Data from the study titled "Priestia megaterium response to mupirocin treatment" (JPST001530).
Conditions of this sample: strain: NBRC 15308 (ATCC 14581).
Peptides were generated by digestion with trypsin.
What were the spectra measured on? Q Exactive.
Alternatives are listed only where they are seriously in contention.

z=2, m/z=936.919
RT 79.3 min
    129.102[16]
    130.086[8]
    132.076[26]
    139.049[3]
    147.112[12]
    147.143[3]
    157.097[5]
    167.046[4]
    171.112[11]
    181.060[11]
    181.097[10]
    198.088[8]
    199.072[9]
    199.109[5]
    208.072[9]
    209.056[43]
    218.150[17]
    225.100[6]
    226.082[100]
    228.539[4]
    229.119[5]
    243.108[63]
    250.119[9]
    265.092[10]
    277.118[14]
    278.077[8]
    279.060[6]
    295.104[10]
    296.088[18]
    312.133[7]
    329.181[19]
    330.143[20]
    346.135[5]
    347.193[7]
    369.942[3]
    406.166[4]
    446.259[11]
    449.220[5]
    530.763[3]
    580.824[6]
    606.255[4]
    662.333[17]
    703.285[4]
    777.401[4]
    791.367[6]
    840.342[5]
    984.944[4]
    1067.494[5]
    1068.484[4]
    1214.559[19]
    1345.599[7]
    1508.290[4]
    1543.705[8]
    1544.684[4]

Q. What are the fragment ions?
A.
- b2-NH3, 226.082
- b2, 243.108
- b3, 330.143
- y3-H2O, 329.181
- y10, 1214.559
- y2, 218.150
- y6, 662.333
- y1-H2O, 129.102
- int(FE), 277.118
- y1, 147.112
- int(PT-CO), 171.112
- y4, 446.259
- int(PT-H2O), 181.097
- y1-NH3, 130.086
- y13, 1543.705
- b3-H2O, 312.133
- y3, 347.193
- y11, 1345.599
- b2-H2O, 225.100
- y7, 791.367
- int(PT), 199.109
- int(EV), 229.119
- y9, 1067.494
- int(PTMFE), 606.255

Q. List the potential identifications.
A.
1. NQSPTMFEFESEVEAK: high

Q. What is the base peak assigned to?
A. The signal at m/z 226.082 corresponds to b2-NH3, namely the first 2 residues (NQ), charge 1+ after loss of ammonia.

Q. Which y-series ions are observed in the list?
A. y1, y2, y3, y4, y6, y7, y9, y10, y11 and y13.

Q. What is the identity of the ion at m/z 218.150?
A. That peak, m/z 218.150, is y2: the last 2 residues (AK), charge 1+.

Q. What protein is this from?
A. Uncharacterized protein (BG04_3342, A0A0B6AE21), residues 10 to 25.